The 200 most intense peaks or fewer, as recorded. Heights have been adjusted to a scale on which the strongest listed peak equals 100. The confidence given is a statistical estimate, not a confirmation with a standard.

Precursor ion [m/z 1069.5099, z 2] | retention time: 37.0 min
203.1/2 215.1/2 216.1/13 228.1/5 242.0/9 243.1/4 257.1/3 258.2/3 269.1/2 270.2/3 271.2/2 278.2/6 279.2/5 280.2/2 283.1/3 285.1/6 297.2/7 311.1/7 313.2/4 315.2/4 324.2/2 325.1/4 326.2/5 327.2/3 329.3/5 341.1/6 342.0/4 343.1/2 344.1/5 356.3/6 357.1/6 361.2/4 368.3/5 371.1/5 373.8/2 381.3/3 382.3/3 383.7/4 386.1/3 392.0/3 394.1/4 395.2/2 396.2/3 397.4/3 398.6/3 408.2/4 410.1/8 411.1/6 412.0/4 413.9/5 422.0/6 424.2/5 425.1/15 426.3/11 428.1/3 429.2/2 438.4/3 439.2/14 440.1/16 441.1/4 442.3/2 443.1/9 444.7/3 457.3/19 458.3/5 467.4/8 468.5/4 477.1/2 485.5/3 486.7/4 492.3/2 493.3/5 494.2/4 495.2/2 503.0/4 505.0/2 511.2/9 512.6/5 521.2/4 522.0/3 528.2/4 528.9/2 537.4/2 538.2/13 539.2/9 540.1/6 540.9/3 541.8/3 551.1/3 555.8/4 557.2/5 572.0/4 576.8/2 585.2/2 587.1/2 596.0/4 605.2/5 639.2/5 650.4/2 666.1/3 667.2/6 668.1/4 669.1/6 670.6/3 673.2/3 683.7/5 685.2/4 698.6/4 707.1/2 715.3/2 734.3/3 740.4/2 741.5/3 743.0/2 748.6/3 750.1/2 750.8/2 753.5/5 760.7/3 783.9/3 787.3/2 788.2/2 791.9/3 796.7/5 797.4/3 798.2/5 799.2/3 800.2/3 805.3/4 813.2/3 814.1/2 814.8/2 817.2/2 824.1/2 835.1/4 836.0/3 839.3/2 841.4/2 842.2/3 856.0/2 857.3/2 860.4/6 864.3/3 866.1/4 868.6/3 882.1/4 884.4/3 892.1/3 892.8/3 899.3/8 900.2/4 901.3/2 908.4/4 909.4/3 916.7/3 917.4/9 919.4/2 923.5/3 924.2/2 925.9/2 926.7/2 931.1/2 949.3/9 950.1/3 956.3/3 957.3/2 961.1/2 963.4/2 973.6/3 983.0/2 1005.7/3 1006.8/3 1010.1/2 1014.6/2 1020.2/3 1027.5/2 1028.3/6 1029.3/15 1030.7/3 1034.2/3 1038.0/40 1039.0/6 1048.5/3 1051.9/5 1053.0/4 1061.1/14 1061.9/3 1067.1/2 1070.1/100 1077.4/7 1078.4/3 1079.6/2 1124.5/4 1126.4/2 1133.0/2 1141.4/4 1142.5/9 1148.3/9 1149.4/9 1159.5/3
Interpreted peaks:
- 278.2: y2
- 425.1: y3
- 669.1: y5
- 798.2: y6
- 899.3: y7
- 1027.5: y8
- 1141.4: y9
- 242.0: b3
- 356.3: b4
- 457.3: b5
- 439.2: b5-H2O
- 440.1: b5-NH3
- 538.2: b6-H2O
- 667.2: b7-NH3
- 908.4: b9-H2O
- 528.2: a6
- 441.1: b5-NH3 isotope
- 458.3: b5 isotope
- 799.2: y6 isotope
- 900.2: y7 isotope
Possible sequences:
#1 AGINTVQELANKTEEDM[Oxidation]MK | 0.90
#2 AGINTVQELANKTEEDMM[Oxidation]K | 0.10
Same sequence; the site is what is uncertain.
Mods: oxidation on M17 | Calculated mass: 2137.0031 Da | Precursor mass error: +1.0 ppm | Intensity explained: 16% | Protein match: DNA-directed RNA polymerase subunit alpha (rpoA, P20429) | Residues: 269-287 | Organism: Bacillus subtilis

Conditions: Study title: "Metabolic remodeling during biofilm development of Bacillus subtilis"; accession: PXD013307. The sample was obtained from Bacillus subtilis subsp. subtilis NCIB 3610 = ATCC 6051 = DSM 10. Experimental condition: strain: NCIB 3610; material: pellicle biofilm cells; time: 28 h. The digest was prepared with trypsin. Note that fragmentation was by HCD. Fragments were measured at unit resolution, so match them within 0.5 m/z.